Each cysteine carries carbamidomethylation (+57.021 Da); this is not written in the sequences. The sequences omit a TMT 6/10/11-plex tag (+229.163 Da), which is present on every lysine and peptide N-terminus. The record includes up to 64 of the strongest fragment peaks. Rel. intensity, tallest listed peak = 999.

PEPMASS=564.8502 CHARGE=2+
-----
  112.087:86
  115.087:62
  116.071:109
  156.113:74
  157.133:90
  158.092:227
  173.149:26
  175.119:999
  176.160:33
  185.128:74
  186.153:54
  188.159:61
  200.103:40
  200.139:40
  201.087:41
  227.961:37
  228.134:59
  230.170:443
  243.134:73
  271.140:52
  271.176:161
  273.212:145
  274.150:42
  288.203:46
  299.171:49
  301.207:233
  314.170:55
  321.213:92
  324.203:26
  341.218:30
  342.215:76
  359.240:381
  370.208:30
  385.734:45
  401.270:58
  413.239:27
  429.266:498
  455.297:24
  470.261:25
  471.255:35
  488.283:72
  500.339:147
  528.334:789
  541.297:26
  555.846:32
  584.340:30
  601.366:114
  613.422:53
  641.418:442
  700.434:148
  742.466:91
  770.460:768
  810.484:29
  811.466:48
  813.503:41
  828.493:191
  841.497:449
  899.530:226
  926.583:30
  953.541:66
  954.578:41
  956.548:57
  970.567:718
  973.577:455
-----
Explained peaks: 175.119 y1 +R; 288.203 y2 +L; 359.240 y3 +A; 488.283 y4 +E; 601.366 y5 +I; 700.434 y6 +V; 828.493 y7 +Q; 301.207 b1 +A; 429.266 b2 +Q; 528.334 b3 +V; 641.418 b4 +I; 770.460 b5 +E; 841.497 b6 +A; 954.578 b7 +L; 158.092 y1-17; 271.176 y2-17; 342.215 y3-17; 471.255 y4-17; 584.340 y5-17; 810.484 y7-18; 811.466 y7-17; 273.212 a1; 401.270 a2; 500.339 a3; 613.422 a4; 742.466 a5; 813.503 a6; 926.583 a7; 555.846 precursor-18^2+; 157.133 internal AL-28; 185.128 internal AL; 200.139 internal QV-28; 201.087 internal EA; 228.134 internal QV; 243.134 internal IE; 314.170 internal IEA; 341.218 internal QVI; 413.239 internal VIEA; 470.261 internal QVIE; 112.087 imm R-17; 230.170 cleaved tag
Hits:
* AQVIEALR	99%
Chemical formula: C47[13C]4H90N13[15N]O14
Calculated mass: 1127.6865 Da
Precursor mass error: -0.6 ppm
Share of listed intensity explained: 76%
Order not shown by the fragments: none

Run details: Sample species: Drosophila melanogaster. The sample: material: embryos; time: 18-24 h after egg laying; extract: anti-HA immunoprecipitation; mixed conditions: BRWD3-HA IP and Oregon-R control IP, 3 replicates each. Peptides were produced with trypsin as the protease. The peptide ions were fragmented by HCD; the mass spectrometer was Orbitrap Fusion.